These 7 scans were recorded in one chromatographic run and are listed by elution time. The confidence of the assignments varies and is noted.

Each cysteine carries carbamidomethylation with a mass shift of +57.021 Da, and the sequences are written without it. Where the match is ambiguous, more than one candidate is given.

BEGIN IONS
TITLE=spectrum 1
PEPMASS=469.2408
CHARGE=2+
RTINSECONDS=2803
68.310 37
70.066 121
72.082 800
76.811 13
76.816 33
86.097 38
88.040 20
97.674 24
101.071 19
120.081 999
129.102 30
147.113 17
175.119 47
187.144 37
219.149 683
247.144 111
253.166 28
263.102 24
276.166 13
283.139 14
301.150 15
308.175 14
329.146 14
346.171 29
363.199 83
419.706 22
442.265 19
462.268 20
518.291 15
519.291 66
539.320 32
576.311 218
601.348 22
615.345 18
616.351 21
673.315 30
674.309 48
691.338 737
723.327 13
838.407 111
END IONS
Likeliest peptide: VFN[Deamidated]GGVSTR
Match probability: 99%
Modified residues: deamidation on N3
Order not fixed by the main ion series: none
Explained peaks:
  72.082 imm(V)
  120.081 imm(F)
  175.119 y1
  219.149 a2
  247.144 b2
  263.102 internal FN[Deamidated]
  276.166 y2
  301.150 internal GGVS
  329.146 internal N[Deamidated]GGV
  346.171 y7^2+
  363.199 y3
  419.706 y8^2+
  462.268 y4
  519.291 y5
  576.311 y6
  674.309 y7-NH3
  691.338 y7
  838.407 y8

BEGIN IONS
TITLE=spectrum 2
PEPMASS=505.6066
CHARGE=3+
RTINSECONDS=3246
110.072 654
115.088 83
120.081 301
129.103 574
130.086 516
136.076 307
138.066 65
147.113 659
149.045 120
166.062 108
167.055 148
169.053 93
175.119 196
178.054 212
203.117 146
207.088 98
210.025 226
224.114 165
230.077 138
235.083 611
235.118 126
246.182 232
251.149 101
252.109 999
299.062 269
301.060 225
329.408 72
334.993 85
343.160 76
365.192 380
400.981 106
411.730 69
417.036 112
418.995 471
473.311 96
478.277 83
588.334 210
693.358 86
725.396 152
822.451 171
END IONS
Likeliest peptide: NHLLTNPHN[Deamidated]NIVK
Match probability: 90%
Could also be: NHLLTNPHNN[Deamidated]IVK [10%]
The peaks do not settle the modification site.
Modified residues: deamidation on N9
Order not fixed by the main ion series: N1-H2, T5-N6, N10-I11
Explained peaks, taking the likeliest candidate:
  110.072 imm(H)
  129.103 y1-H2O
  130.086 y1-NH3
  147.113 y1
  224.114 a2
  230.077 internal N[Deamidated]N
  235.083 b2-NH3
  235.118 internal PH
  246.182 y2
  251.149 internal HL
  252.109 b2
  343.160 internal N[Deamidated]NI
  365.192 b3
  411.730 y7^2+
  473.311 y4
  478.277 b4
  588.334 y5
  693.358 b6
  725.396 y6
  822.451 y7

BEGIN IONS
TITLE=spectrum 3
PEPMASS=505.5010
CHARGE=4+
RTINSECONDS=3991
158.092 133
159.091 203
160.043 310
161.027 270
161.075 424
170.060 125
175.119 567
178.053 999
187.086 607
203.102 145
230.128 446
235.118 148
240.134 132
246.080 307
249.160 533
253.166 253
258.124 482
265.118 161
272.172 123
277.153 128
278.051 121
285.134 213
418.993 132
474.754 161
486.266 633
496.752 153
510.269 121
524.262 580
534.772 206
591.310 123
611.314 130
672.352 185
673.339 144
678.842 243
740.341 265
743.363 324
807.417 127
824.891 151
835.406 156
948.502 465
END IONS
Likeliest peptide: AWLYEDGVHPHAEKNPR
Match probability: 90%
Modified residues: none
Order not fixed by the main ion series: A1-W2, D6-H9, P10-N15
Explained peaks:
  158.092 y1-NH3
  159.091 imm(W)
  175.119 y1
  230.128 a2
  258.124 b2
  272.172 y2
  474.754 y8^2+
  534.772 y9-NH3^2+
  678.842 y12^2+
  743.363 y13^2+
  824.891 y14^2+
  948.502 y8

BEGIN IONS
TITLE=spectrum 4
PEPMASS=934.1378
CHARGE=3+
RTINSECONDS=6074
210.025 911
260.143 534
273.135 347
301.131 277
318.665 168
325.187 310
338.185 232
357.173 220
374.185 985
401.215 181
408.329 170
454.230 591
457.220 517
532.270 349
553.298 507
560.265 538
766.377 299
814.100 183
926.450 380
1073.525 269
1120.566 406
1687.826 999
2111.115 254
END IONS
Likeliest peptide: MKNWPVQEVPQNFKFTHEQHFK selected as M+1
Match probability: 90%
Modified residues: none
Order not fixed by the main ion series: M1-K2, P5-V9, P10-K14, T16-K22
Explained peaks:
  260.143 b2
  273.135 internal NW-CO
  301.131 internal NW
  325.187 internal PVQ
  374.185 b3
  454.230 internal PVQE
  532.270 a4
  553.298 internal PVQEV
  560.265 b4
  926.450 y7
  1073.525 y8
  1120.566 y18^2+
  1687.826 y13

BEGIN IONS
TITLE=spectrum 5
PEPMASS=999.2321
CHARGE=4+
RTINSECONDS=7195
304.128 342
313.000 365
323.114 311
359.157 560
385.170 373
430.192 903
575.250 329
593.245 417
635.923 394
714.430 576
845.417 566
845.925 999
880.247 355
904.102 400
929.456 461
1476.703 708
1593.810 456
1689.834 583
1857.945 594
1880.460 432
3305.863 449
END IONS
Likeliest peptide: SAAEAYAQGESAARLPPDMFAPAPPGAEGNHTDIGGALQR selected as M+2
Match probability: 60%
Could also be: none of these [40%]
Explained peaks:
  359.157 b4
  430.192 b5
  575.250 b6-H2O
  593.245 b6
  714.430 y7
  845.417 y17^2+
  845.925 y17^2+ isotope
  929.456 y19^2+
  1476.703 b15
  1689.834 y17
  1857.945 y19

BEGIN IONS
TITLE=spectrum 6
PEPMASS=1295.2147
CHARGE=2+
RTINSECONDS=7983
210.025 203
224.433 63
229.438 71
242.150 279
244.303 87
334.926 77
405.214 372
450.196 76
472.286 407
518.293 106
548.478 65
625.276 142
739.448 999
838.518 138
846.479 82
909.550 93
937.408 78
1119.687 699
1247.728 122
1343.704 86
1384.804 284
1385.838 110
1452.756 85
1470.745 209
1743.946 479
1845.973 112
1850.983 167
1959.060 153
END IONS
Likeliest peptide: LQYLLNTPFDHQPIAVPAVPTVR
Match probability: 99%
Modified residues: none
Order not fixed by the main ion series: L1-Q2, N6-T7, P8-D10, P13-I14, P17-V19, P20-R23
Explained peaks:
  242.150 b2
  405.214 b3
  472.286 y4
  518.293 b4
  625.276 internal PFDHQ
  739.448 y7
  838.518 y8
  846.479 b7
  909.550 y9
  1119.687 y11
  1247.728 y12
  1384.804 y13
  1470.745 b12
  1743.946 y16
  1850.983 b16
  1959.060 y18

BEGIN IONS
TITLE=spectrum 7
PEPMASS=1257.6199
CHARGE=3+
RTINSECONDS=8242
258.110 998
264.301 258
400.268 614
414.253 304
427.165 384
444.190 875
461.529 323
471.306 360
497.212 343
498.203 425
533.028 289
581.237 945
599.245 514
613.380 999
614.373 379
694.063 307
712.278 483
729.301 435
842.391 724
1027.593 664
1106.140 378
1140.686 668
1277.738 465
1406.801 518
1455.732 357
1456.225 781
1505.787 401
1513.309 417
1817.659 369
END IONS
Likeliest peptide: QEWATMLPTSAFAGLEESDEAVEHLSLVDAAAPRK selected as M+1
Match probability: 90%
Modified residues: none
Order not fixed by the main ion series: Q1-E2, A4-L7, P8-E23, S26-D29, P33-K35
Explained peaks:
  258.110 b2
  400.268 y3
  427.165 b3-NH3
  444.190 b3
  471.306 y4
  497.212 b4-H2O
  498.203 b4-NH3
  599.245 b5-NH3
  613.380 y6
  729.301 b6-H2O
  842.391 b7-H2O
  1027.593 y10
  1140.686 y11
  1277.738 y12
  1455.732 y28^2+
  1456.225 y28^2+ isotope

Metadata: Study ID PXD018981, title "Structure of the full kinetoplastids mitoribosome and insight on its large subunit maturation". Species in the dataset: Leishmania tarentolae and Trypanosoma cruzi cruzi. Digestion protease: trypsin. Spectra were recorded on Q Exactive using HCD fragmentation.